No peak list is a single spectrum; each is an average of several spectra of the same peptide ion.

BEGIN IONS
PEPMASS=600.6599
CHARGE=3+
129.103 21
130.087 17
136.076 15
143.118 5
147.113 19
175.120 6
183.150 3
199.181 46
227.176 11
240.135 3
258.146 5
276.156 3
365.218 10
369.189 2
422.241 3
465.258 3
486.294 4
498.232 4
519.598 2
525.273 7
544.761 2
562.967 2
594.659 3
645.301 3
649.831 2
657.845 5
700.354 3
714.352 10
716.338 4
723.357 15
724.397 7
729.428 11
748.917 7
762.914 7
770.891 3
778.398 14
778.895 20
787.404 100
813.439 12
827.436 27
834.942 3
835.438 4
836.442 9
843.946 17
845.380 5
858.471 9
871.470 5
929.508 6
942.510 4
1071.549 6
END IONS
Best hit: ILPRDEFAESRPLEK (prob. 0.99)
Monoisotopic mass: 1798.9577 Da; Explained intensity: 79%
Peak labels:
- y1, 147.113
- y2, 276.156
- y4, 486.294
- y6, 729.428
- y6^2, 365.218
- y7, 858.471
- y8, 929.508
- y8^2, 465.258
- y13^2, 787.404
- y13^3, 525.273
- y14^2, 843.946
- y14^3, 562.967
- b2, 227.176
- b6, 724.397
- b7, 871.470
- b8, 942.510
- b9, 1071.549
- b11^2, 657.845
- b13^2, 762.914
- b14^2, 827.436
- y1-H2O, 129.103
- y1-NH3, 130.087
- y2-H2O, 258.146
- y13-H2O^2, 778.398
- y13-NH3^2, 778.895
- y14-H2O^2, 834.942
- y14-NH3^2, 835.438
- a2, 199.181
- parent-H2O^3, 594.659
- internal PRD, 369.189
- internal PRDE, 498.232
- internal PRDEF, 645.301
- internal PRDEFA, 716.338

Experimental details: Organism: Escherichia coli. Fragmentation: HCD.